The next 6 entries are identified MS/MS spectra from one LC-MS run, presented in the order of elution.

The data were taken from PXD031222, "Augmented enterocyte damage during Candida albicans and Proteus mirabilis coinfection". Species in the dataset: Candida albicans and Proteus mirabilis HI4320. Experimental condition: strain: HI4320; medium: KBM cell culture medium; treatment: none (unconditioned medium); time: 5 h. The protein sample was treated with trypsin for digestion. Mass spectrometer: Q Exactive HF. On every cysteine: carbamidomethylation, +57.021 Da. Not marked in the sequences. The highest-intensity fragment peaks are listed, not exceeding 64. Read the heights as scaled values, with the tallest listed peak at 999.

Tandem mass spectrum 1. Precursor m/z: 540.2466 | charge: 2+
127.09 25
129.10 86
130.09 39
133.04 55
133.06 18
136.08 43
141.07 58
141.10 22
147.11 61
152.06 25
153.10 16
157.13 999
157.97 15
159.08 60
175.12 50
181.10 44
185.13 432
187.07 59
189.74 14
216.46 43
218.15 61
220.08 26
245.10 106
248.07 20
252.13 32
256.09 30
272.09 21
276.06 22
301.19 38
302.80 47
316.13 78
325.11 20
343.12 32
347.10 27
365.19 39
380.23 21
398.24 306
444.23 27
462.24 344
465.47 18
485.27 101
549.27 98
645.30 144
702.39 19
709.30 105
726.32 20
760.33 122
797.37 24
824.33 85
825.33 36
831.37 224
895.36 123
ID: ALADCSPM(ox)AK (confident)
Modifications: oxidation on M8
Cleavages seen: 8 of 9
Marked peaks: 129.10 y1-H2O, 130.09 y1-NH3, 133.04 imm C(cam), 147.11 y1, 157.13 a2, 159.08 internal-AD-CO, 185.13 b2, 187.07 internal-AD, 218.15 y2, 220.08 internal-CS-CO, 245.10 internal-PM(ox), 248.07 internal-CS, 276.06 internal-DC, 301.19 y3-CH4SO, 316.13 internal-PM(ox)A, 347.10 internal-ADC, 365.19 y3, 398.24 y4-CH4SO, 444.23 y4-H2O, 462.24 y4, 485.27 y5-CH4SO, 549.27 y5, 645.30 y6-CH4SO, 709.30 y6, 760.33 y7-CH4SO, 824.33 y7, 831.37 y8-CH4SO, 895.36 y8

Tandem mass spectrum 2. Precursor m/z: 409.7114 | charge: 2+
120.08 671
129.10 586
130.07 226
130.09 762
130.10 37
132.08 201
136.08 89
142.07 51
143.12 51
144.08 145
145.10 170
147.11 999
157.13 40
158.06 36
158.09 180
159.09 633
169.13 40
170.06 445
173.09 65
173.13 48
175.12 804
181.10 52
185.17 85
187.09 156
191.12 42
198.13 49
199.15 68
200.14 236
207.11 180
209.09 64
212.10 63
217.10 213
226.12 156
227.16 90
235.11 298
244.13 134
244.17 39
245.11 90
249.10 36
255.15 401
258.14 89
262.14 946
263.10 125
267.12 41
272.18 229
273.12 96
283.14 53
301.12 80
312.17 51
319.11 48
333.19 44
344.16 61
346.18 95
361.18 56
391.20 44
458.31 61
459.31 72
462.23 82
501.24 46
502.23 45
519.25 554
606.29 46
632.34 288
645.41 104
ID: WLGTADR (confident)
Modifications: none
Cleavages seen: 5 of 6
Marked peaks: 158.09 y1-NH3, 159.09 imm W, 175.12 y1, 272.18 a2, 273.12 y2-NH3, 344.16 y3-NH3, 361.18 y3, 462.23 y4, 501.24 y5-H2O, 502.23 y5-NH3, 519.25 y5, 632.34 y6

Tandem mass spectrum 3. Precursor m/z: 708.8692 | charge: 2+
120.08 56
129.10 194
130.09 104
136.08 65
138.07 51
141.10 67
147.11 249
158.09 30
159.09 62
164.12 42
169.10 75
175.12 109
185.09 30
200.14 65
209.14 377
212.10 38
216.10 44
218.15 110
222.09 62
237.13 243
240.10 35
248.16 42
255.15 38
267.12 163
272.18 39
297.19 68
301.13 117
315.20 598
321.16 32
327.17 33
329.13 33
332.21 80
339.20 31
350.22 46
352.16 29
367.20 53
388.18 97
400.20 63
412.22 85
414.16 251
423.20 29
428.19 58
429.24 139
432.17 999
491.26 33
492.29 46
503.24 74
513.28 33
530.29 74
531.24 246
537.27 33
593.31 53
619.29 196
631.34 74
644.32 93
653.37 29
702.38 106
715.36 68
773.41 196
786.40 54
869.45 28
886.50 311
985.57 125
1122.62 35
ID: MYHVIAATTNPAK (confident)
Modifications: none
Cleavages seen: 11 of 12
Marked peaks: 129.10 y1-H2O, 130.09 y1-NH3, 136.08 imm Y, 141.10 internal-PA-CO, 147.11 y1, 169.10 internal-PA, 200.14 y2-H2O, 209.14 internal-HV-CO, 212.10 internal-NP, 216.10 internal-TN, 218.15 y2, 237.13 internal-HV, 267.12 a2, 297.19 y3-H2O, 301.13 internal-YH, 315.20 y3, 350.22 internal-HVI, 388.18 internal-ATTN, 400.20 internal-YHV, 412.22 y4-NH3, 414.16 b3-H2O, 429.24 y4, 432.17 b3, 503.24 a4, 513.28 internal-YHVI, 530.29 y5, 531.24 b4, 631.34 y6, 644.32 b5, 702.38 y7, 715.36 b6, 773.41 y8, 786.40 b7, 886.50 y9, 985.57 y10, 1122.62 y11

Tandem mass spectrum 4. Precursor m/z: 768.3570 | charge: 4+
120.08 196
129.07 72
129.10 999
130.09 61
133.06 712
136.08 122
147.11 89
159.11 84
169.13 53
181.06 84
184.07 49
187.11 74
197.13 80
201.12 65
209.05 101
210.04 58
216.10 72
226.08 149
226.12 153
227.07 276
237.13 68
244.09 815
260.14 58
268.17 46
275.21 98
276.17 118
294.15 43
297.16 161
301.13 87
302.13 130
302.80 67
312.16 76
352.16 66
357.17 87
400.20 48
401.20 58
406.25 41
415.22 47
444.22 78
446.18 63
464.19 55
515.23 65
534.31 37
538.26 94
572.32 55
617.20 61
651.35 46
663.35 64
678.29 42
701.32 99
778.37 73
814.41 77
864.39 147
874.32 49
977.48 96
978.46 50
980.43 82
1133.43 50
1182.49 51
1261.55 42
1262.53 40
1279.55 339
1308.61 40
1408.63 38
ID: DQLSVDVHYYPQAFKPSDSDDEQMKK (probable)
Modifications: none
Cleavages seen: 11 of 25
Marked peaks: 120.08 imm F, 129.10 y1-H2O, 130.09 y1-NH3, 136.08 imm Y, 147.11 y1, 216.10 a2, 226.08 b2-H2O, 227.07 b2-NH3, 244.09 b2, 275.21 y2, 297.16 internal-PQA, 302.13 internal-SVD, 352.16 internal-DVH, 357.17 b3, 400.20 internal-VHY, 401.20 internal-SVDV, 406.25 y3, 415.22 internal-LSVD, 444.22 internal-PQAF, 464.19 internal-HYY, 515.23 internal-DVHY, 534.31 y4, 572.32 internal-PQAFK, 617.20 internal-PSDSDD, 663.35 y5, 778.37 y6, 980.43 y8, 1182.49 y10, 1261.55 y11-H2O, 1262.53 y11-NH3, 1279.55 y11

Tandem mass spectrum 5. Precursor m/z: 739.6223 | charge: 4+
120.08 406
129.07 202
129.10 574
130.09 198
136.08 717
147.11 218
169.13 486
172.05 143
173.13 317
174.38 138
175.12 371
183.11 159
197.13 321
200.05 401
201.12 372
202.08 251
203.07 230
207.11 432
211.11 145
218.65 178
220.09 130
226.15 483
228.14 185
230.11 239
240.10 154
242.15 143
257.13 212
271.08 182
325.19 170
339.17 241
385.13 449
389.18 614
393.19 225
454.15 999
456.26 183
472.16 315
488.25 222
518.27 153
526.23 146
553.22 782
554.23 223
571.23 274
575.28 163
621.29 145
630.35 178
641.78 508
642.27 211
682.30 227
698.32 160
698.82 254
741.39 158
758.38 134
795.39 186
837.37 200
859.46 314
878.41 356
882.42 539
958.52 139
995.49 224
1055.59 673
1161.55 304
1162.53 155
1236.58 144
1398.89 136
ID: IRADVEGHECDIYTQLPVTQNQQLK (probable)
Modifications: only the fixed ones
Cleavages seen: 9 of 24
Marked peaks: 129.10 y1-H2O, 130.09 y1-NH3, 136.08 imm Y, 147.11 y1, 456.26 b4, 630.35 y5, 641.78 b11++, 698.32 b12++, 698.82 b12++ M+1, 741.39 b7, 859.46 y7, 958.52 y8, 1055.59 y9

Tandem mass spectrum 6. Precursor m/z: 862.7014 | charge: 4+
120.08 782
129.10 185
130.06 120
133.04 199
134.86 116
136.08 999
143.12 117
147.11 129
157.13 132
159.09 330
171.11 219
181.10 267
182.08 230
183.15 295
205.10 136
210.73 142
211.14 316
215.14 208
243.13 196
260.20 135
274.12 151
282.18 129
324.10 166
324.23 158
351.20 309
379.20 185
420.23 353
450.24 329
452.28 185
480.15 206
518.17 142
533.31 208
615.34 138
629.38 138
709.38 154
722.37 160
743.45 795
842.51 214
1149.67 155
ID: LEQGPIALYCGFDPTADSLHLGHLVPLLCLK (probable)
Modifications: only the fixed ones
Cleavages seen: 9 of 30
Marked peaks: 120.08 imm F, 129.10 y1-H2O, 133.04 imm C(cam), 136.08 imm Y, 143.12 internal-LG-CO, 147.11 y1, 171.11 internal-LG, 183.15 internal-PI-CO, 205.10 internal-GF, 211.14 internal-PI, 215.14 a2, 243.13 b2, 260.20 y2, 282.18 internal-PIA, 324.10 internal-YC, 324.23 internal-PLL, 420.23 y3, 480.15 internal-CGFD, 533.31 y4, 709.38 b7, 743.45 y6, 842.51 y7, 1149.67 y10